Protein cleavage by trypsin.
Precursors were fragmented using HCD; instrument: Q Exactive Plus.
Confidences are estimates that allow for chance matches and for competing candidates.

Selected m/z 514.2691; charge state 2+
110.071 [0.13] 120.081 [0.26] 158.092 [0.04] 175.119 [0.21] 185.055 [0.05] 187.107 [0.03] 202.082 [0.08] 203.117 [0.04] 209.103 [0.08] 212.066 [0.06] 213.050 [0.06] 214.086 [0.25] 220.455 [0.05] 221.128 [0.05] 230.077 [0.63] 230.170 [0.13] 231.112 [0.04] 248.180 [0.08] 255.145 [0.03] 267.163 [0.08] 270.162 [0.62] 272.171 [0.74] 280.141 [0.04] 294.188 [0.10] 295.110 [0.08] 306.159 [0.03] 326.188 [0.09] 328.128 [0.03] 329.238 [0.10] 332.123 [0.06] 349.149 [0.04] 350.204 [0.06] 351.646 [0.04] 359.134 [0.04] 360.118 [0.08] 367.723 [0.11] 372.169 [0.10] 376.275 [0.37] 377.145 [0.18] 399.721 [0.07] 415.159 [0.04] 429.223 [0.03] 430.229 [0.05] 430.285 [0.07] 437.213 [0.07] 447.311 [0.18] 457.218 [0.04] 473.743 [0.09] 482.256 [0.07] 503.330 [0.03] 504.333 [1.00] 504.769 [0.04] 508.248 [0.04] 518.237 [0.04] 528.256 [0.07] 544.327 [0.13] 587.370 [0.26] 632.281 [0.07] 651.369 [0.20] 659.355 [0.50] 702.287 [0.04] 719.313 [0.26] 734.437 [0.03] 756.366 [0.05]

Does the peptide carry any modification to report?
None.

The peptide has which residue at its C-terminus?
Arginine (R).

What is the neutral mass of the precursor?
Taking the proton mass 1.00728 off the m/z and then multiplying by 2 gives 1026.524 Da.

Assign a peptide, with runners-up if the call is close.
TFAHAIDPR
Match confidence: probable, 95%

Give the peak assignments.
272.17 (y2); 120.08 (immonium F); 175.12 (y1); 110.07 (immonium H); 528.26 (b5); 221.13 (a2); 756.37 (b7); 231.11 (b2-H2O); 158.09 (y1-NH3); 457.22 (b4); 255.15 (y2-NH3); 429.22 (a4)

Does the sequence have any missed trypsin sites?
No site was missed.